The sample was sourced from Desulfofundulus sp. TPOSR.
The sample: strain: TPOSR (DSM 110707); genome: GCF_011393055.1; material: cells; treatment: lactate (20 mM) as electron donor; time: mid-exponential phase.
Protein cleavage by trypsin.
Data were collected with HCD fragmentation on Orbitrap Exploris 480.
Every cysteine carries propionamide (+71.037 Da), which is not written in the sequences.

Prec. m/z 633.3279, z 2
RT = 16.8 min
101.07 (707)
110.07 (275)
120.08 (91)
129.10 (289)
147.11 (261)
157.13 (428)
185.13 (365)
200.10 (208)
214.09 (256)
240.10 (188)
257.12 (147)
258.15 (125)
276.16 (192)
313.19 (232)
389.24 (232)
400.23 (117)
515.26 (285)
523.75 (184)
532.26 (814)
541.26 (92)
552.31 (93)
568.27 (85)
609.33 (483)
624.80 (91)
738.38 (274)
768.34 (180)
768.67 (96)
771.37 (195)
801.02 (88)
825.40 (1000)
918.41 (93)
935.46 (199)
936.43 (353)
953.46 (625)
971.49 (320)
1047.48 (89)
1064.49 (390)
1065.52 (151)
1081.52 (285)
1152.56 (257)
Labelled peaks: 147.11 -> y1, 276.16 -> y2, 389.24 -> y3, 552.31 -> y4, 609.33 -> y5, 738.38 -> y6, 825.40 -> y7, 953.46 -> y8, 1081.52 -> y9, 541.26 -> y9^2, 1152.56 -> y10, 185.13 -> b2, 313.19 -> b3, 129.10 -> y1-H2O, 258.15 -> y2-H2O, 936.43 -> y8-NH3, 1064.49 -> y9-NH3, 532.26 -> y9-H2O^2, 568.27 -> y10-NH3^2, 157.13 -> a2, 200.10 -> int(AQ), 257.12 -> int(QQ), 101.07 -> Q immonium
ID: LAQQSEGYLEK [confident, 99%]
PTMs: none | Elemental formula: C55H88N14O20 | Monoisotopic mass: 1264.6299 Da | Error: +8.9 ppm | Intensity explained: 73% | Backbone bonds with an ion: 10 of 10 | From protein: DNA phosphorothioation-dependent restriction protein DptH (SAMN02745219_01086, A0A1M6E0T0) | Residues: 1162-1172 | Measured neutral mass: 1264.641 Da | Stretches of unproven order: none